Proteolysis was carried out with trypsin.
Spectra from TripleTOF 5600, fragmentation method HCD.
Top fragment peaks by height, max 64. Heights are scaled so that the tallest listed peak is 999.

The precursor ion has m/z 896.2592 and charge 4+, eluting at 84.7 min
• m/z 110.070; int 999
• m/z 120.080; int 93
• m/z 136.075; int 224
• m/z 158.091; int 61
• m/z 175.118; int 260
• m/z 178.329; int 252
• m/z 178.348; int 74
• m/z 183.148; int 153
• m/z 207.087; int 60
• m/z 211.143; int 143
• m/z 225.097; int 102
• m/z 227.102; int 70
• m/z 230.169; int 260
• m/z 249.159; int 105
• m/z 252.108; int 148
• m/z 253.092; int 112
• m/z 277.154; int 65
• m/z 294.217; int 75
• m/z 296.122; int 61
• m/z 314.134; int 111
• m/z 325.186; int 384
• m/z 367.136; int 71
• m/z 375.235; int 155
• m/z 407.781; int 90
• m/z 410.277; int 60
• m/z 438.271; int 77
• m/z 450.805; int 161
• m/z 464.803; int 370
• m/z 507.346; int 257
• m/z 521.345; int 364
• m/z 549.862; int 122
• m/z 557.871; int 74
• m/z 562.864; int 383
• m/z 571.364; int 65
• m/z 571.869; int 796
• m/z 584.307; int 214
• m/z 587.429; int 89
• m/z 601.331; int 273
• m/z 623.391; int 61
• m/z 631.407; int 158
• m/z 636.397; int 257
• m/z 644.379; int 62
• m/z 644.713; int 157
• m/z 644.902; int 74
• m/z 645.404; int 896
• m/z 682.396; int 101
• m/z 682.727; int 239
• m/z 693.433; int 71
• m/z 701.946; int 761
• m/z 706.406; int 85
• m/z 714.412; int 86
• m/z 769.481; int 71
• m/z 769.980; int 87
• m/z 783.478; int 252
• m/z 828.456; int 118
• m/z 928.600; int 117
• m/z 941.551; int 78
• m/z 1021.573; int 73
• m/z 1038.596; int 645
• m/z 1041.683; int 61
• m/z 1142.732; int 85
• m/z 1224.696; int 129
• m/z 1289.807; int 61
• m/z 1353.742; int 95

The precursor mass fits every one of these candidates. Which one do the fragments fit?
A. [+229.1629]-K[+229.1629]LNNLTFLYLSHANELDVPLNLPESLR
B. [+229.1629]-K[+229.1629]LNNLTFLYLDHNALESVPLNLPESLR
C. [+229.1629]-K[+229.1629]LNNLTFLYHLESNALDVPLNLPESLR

Best fit: B

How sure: 0.99
Labelled peaks: y1+ (175.118), y3+ (375.235), y5+ (601.331), y6+ (714.412), y7+ (828.456), y8+ (941.551), y9+ (1038.596), y11+ (1224.696), y12+ (1353.742), b1+ (587.429), b1++ (294.217), b3++ (407.781), b4+ (928.600), b4++ (464.803), b5+ (1041.683), b5++ (521.345), b6+ (1142.732), b6++ (571.869), b7+ (1289.807), b7++ (645.404), b8++ (701.946), b9++ (783.478), b12+++ (644.379), b13+++ (682.396), y1-NH3+ (158.091), y5-NH3+ (584.307), y9-NH3+ (1021.573), b6-H2O++ (562.864), b7-H2O++ (636.397), b8-NH3++ (693.433), int. PL-CO (183.148), int. PL (211.143), int. DH-CO (225.097), int. PE (227.102), int. LY-CO (249.159), int. HN (252.108), int. DH (253.092), int. LY (277.154), int. PES-H2O (296.122), int. PES (314.134), int. PLN (325.186), int. DHN (367.136), int. PLNL (438.271), immonium H (110.070), immonium F (120.080), immonium Y (136.075), intact tag (230.169), b13+++ 13C (682.727)